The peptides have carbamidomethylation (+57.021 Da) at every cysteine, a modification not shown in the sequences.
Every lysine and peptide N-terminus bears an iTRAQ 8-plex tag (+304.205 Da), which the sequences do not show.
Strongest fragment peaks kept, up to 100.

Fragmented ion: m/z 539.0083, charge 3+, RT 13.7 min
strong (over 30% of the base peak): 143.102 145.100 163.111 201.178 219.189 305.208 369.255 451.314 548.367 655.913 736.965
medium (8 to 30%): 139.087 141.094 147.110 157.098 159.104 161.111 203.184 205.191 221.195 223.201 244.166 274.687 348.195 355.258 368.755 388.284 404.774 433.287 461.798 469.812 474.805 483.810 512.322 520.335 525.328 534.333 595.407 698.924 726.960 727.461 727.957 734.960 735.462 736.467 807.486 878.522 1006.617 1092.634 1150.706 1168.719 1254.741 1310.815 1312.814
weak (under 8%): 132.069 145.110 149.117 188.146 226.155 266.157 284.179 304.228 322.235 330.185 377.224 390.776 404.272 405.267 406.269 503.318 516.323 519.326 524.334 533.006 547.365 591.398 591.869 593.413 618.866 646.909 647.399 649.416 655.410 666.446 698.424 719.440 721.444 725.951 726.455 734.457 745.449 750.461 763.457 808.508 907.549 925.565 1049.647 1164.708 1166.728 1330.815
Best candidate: KAGTTPK
Probability: 90%
Theoretical neutral mass: 1614.0233 Da
Precursor mass error: -12.5 ppm
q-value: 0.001
Marked peaks: y2 2+ = 274.687, cleaved tag = 305.208, b1 2+ = 369.255, b2 2+ = 404.774, b3 2+ = 433.287, y1 = 451.314, b4-H2O 2+ = 474.805, b4 2+ = 483.810, b5-H2O 2+ = 525.328, prec-H2O 3+ = 533.006, b5 2+ = 534.333, y2 = 548.367, y3 = 649.416, y4 = 750.461, y5 = 807.486, y6 = 878.522, b5-H2O = 1049.647, b6 = 1164.708

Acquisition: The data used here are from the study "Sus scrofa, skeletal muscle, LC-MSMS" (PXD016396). Taxonomy: Sus scrofa domesticus. Sample conditions: run type: fraction series; strain: Duroc x Landrace x Large White crossbred; material: longissimus dorsi skeletal muscle; multiplexed diets: control (1.31% lysine), lysine deficiency (0.83% lysine), lysine rescue, pooled reference; fraction: 12. Proteins were subjected to digestion with trypsin. MS2 spectra: HCD, acquired on Orbitrap Fusion.